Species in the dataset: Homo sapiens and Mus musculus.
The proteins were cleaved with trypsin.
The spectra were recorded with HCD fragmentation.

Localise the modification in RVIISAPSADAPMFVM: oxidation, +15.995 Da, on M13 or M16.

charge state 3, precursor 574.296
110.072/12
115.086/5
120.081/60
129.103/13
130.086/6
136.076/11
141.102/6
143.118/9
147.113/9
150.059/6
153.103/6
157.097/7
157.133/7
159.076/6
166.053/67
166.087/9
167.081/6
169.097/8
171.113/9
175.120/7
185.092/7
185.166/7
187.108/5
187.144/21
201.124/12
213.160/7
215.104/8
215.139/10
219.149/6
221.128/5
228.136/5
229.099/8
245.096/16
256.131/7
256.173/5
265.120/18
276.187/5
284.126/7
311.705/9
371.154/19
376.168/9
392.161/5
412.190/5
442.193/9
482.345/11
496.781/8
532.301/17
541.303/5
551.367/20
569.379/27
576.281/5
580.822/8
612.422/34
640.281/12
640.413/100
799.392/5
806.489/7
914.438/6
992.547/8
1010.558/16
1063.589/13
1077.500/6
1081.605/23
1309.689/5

When tested against y1 at 166.053, y2 at 265.120 and y3 at 412.190, the placement at M16 holds and the placement at M13 does not. The site turns out to be M16: RVIISAPSADAPMFVM(+15.99).

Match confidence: very strong, 99%
Marked peaks: y1 at 166.053 | y2 at 265.120 | y3 at 412.190 | y5 at 640.281 | b2 at 256.173 | b4 at 482.345 | b5 at 569.379 | b6 at 640.413 | b10 at 1010.558 | b11 at 1081.605 | b11²⁺ at 541.303 | b13 at 1309.689 | y2-CH4SO at 201.124 | y5-CH4SO at 576.281 | b2-NH3²⁺ at 120.081 | b5-H2O at 551.367 | b5-H2O²⁺ at 276.187 | b6-H2O²⁺ at 311.705 | b8-H2O at 806.489 | b10-H2O at 992.547 | b10-H2O²⁺ at 496.781 | b11-H2O at 1063.589 | b11-H2O²⁺ at 532.301 | b12-H2O²⁺ at 580.822 | a6 at 612.422 | int. AP-CO at 141.102 | int. PS-CO at 157.097 | int. SA at 159.076 | int. PS-H2O at 167.081 | int. AP at 169.097 | int. PS at 185.092 | int. VI-CO at 185.166 | int. VI at 213.160 | int. PM at 229.099 | int. SAP at 256.131 | int. DAP at 284.126 | int. PSAD at 371.154 | int. PMF at 376.168 | int. PSADA at 442.193